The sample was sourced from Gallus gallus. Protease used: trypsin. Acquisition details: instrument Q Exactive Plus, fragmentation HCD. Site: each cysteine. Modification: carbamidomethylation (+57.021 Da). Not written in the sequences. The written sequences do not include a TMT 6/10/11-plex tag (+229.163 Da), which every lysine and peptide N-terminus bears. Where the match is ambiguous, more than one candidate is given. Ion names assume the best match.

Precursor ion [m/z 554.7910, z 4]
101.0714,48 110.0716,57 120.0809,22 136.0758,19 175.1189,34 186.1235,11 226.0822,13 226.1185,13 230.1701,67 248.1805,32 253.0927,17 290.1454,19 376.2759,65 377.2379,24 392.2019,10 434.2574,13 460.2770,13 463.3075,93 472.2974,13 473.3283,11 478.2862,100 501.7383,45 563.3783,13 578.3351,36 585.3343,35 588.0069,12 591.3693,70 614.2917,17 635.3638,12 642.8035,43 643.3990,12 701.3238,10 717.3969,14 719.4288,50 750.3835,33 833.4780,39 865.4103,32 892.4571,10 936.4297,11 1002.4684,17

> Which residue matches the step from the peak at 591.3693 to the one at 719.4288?
The peaks are 128.0595 apart, matching glutamine (Q) with residue mass 128.0586.

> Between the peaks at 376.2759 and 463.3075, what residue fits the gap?
The residue mass of serine (S) is 87.0320, which matches the gap of 87.0316.

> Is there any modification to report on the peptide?
Yes; deamidation on N14.

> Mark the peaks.
101.0714,Q immonium
110.0716,H immonium
120.0809,F immonium
226.1185,internal-PQ
230.1701,intact tag
253.0927,internal-HD
376.2759,y1
377.2379,b1
460.2770,b2-H2O
463.3075,y2
478.2862,b2
501.7383,y7^2
563.3783,a3
578.3351,y3
591.3693,b3
614.2917,y9^2
642.8035,y10^2
719.4288,b4
750.3835,y5
833.4780,b5
865.4103,y6
1002.4684,y7

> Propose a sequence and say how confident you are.
FTIQNVGPQHDGDN(+0.98)SK (prob. 0.99)

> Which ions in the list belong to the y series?
y1, y2, y3, y5, y6, y7, y9 and y10.

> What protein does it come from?
Heat shock 70 kDa protein 4L (HSPA4L, F1NC26), residues 462 to 477 (shared; other genes: 1).